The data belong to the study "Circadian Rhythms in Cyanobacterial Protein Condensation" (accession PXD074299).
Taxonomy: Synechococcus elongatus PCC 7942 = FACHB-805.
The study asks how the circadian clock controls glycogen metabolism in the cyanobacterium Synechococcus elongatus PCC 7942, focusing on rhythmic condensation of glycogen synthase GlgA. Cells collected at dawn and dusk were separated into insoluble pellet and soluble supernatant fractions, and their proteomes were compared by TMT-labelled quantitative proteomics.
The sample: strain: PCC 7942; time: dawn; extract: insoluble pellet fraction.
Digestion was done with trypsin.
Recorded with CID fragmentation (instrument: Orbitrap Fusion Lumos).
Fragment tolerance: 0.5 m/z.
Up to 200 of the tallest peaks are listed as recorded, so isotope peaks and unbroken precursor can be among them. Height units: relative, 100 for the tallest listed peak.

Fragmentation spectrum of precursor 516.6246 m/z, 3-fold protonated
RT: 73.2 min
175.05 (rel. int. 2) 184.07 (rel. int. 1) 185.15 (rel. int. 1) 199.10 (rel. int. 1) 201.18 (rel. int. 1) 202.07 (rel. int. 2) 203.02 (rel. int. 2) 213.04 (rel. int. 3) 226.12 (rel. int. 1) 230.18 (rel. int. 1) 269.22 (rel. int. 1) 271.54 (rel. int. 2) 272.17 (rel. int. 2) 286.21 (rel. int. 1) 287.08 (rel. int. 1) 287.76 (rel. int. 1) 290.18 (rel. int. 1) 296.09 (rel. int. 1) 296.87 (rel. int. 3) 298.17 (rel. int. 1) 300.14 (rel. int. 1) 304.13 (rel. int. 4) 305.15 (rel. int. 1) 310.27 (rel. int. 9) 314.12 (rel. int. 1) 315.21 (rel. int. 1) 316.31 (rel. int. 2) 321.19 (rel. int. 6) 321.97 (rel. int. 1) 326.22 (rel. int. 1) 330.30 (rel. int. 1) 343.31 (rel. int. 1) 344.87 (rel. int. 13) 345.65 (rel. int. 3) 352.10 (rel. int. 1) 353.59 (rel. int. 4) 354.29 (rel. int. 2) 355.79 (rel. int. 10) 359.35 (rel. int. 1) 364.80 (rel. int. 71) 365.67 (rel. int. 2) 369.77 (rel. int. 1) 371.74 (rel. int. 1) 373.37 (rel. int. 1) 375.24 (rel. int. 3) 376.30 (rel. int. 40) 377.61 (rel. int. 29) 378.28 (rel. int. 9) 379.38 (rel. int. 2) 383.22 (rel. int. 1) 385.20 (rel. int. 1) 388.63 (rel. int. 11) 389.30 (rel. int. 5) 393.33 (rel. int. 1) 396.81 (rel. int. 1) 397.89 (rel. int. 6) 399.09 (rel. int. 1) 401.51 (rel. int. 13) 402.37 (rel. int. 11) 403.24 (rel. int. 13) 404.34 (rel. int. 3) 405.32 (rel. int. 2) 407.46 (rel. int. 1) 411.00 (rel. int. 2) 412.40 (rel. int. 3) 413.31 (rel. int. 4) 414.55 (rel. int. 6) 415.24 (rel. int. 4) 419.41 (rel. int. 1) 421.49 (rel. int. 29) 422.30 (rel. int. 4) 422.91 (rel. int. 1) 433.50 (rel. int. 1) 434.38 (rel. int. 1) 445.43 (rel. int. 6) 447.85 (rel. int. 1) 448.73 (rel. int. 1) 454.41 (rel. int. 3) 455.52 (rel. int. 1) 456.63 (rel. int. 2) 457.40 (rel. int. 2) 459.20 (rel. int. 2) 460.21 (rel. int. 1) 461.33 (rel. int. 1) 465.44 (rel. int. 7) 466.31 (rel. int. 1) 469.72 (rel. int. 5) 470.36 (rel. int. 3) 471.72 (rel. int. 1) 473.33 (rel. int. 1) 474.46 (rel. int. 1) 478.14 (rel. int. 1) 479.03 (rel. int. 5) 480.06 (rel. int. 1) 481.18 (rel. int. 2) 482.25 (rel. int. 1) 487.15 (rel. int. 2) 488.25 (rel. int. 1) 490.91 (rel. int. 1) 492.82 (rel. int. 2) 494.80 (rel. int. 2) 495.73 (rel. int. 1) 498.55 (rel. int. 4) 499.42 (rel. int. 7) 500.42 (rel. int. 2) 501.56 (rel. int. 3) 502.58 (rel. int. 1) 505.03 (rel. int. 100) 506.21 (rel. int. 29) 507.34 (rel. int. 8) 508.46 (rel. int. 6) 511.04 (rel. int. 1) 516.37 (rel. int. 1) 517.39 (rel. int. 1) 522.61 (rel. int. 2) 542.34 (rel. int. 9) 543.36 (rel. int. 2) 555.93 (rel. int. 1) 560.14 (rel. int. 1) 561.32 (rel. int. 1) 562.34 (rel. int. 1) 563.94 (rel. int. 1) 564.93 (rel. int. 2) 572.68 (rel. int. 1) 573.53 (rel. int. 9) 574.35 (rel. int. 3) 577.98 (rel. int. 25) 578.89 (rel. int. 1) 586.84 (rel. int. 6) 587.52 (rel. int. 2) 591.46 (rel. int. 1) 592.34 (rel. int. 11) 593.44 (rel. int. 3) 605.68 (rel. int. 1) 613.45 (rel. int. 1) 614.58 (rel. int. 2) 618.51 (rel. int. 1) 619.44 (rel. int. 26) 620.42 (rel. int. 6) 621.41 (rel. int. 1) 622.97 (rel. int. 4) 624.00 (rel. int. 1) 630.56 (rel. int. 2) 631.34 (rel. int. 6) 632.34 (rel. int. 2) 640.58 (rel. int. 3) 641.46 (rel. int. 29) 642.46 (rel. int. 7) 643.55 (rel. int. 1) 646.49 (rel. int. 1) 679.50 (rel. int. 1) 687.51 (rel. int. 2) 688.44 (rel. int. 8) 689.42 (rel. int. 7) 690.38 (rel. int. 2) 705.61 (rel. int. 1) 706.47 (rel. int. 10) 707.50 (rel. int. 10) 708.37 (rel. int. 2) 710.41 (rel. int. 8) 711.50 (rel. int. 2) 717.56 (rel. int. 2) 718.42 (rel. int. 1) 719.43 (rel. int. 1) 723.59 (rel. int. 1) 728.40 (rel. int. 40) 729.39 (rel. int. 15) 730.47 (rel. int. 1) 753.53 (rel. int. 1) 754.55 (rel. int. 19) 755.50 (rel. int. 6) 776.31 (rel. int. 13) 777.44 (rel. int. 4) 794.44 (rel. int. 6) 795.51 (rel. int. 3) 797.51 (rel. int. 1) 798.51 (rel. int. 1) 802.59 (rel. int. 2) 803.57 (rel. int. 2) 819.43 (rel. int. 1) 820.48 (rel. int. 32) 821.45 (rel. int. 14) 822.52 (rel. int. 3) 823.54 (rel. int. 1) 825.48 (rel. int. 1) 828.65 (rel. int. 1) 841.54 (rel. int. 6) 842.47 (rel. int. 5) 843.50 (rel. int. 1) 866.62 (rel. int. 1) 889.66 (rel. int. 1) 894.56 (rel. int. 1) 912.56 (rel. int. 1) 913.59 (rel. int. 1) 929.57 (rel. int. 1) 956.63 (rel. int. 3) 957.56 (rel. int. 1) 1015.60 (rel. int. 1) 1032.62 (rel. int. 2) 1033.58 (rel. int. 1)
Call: [TMT6plex]-LYISNPDLVER
Match probability: 0.99
Modifications: a TMT 6/10/11-plex tag on the N-terminus
Molecular formula: C67[13C]4H115N16[15N]O21
Theoretical neutral mass: 1546.8558 Da
Backbone bonds with an ion: 7 of 10
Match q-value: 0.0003
Labelled peaks: 175.05 y1, 304.13 y2, 310.27 b3++, 355.79 y6-H2O++, 364.80 y6++, 403.24 y3, 404.34 y3 isotope, 573.53 b8++, 619.44 b3, 620.42 b3 isotope, 631.34 y5, 632.34 y5 isotope, 688.44 b4-H2O, 706.47 b4, 710.41 y6-H2O, 711.50 y6-H2O isotope, 728.40 y6, 729.39 y6 isotope, 820.48 b5, 821.45 b5 isotope